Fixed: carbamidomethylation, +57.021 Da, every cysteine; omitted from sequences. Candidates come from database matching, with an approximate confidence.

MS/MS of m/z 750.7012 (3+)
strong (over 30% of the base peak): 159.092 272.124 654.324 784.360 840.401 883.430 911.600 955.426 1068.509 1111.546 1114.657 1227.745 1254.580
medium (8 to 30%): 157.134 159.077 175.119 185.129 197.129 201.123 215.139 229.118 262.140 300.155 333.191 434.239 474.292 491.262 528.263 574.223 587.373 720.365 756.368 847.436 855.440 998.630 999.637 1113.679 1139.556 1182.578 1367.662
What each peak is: 333.191 y2, 434.239 y3, 491.262 y4, 654.324 y5, 840.401 y6, 955.426 y7, 1068.509 y8, 1139.556 y9, 1254.580 y10, 1367.662 y11, 574.223 b5, 784.360 b7, 883.430 b8, 1111.546 b10, 1182.578 b11, 756.368 a7, 855.440 a8, 157.134 internal AL-CO, 159.077 internal TG, 185.129 internal AL, 201.123 internal ID-CO, 229.118 internal ID, 300.155 internal IDA, 159.092 imm W
Top hit: YTGHDPLVIDALDWYGTWK (prob. 99%)
Molecular formula: C107H148N24O30; Calculated monoisotopic mass: 2249.0793 Da; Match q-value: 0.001; Observed mass: 2249.082 Da; Residues the ladder does not order: Y1-D5, P6-L7, W18-K19

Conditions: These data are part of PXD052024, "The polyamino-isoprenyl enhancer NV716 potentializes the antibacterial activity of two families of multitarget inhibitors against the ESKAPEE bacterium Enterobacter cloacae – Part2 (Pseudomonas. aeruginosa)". The sample was taken from Pseudomonas aeruginosa BWHPSA046. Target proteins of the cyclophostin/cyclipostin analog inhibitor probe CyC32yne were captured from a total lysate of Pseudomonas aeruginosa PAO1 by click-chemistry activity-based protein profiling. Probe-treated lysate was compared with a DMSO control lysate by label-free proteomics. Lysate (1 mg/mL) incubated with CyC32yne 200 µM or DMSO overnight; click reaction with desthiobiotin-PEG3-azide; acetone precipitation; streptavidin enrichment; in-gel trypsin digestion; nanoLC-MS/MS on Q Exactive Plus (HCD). Protease used: trypsin. Measured on Q Exactive Plus. The software merged each recognised isotope cluster into one peak at charge 1.